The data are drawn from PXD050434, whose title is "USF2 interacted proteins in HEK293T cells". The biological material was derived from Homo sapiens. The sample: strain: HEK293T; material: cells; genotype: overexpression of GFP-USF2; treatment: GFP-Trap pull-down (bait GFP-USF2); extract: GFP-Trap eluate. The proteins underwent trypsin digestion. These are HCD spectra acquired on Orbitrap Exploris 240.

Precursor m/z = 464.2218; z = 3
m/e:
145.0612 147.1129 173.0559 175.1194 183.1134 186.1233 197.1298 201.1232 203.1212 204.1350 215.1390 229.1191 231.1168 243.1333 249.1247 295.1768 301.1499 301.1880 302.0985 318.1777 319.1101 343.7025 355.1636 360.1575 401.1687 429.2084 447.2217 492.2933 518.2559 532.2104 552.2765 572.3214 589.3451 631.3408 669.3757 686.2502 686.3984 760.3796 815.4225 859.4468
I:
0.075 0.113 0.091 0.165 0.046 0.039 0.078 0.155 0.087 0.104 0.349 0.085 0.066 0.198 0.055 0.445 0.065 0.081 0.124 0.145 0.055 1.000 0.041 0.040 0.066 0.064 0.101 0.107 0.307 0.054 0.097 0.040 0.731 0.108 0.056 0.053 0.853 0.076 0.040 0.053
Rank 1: GDEVMVELAENGK
Probability correct: 0.99
Could also be: none
Formula: C57H95N15O23S | Bond coverage: 11 of 12 | Taxon: Homo sapiens | Measured neutral mass: 1389.644 Da | Order taken from the database: G1-D2
Annotated peaks: {"y1 +K": 147.1129, "y2 +G": 204.1350, "y3 +N": 318.1777, "y4 +E": 447.2217, "y5 +A": 518.2559, "y6 +L": 631.3408, "y7 +E": 760.3796, "y8 +V": 859.4468, "b2 +GD": 173.0559, "b3 +E": 302.0985, "b4 +V": 401.1687, "b5 +M": 532.2104, "y2-H2O": 186.1233, "y3-NH3": 301.1499, "y4-H2O": 429.2084, "a2": 145.0612, "internal EVM": 360.1575}